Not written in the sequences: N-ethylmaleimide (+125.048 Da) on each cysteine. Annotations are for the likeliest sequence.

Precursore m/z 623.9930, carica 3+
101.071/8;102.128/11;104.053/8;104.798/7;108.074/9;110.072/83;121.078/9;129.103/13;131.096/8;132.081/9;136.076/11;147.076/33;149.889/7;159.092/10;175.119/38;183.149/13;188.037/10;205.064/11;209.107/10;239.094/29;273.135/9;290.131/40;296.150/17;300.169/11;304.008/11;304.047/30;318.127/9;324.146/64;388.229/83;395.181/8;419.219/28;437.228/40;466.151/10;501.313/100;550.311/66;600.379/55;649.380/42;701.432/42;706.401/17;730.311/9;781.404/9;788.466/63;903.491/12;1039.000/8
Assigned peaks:
175.119 → y1
388.229 → y4
501.313 → y5
600.379 → y6
701.432 → y7
788.466 → y8
903.491 → y9
324.146 → b2
437.228 → b3
550.311 → b4
649.380 → b5
706.401 → b6
419.219 → b3-H2O
296.150 → a2
205.064 → internal GM(+15.99)
300.169 → internal WL
104.053 → immonium M
110.072 → immonium H
159.092 → immonium W
Peptide candidates:
1. HWLIVGM(+15.99)NDSTVLGGVR (0.99)
Mods: oxidation on M7; Formula: C82H132N24O24S; Precursor mass error: +0.3 ppm; Intensity explained: 70%; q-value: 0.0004; Protein's organism: Escherichia coli; Neutral mass: 1868.957 Da

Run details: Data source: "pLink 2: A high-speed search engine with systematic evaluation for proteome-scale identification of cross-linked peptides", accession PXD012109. The material is from Escherichia coli. Sample details: material: periplasmic proteins; medium: M9 medium; mixed: unlabeled and 15N-labeled cells; fraction: 7. Digest: trypsin. The spectra come from Q Exactive, and fragmentation was by HCD.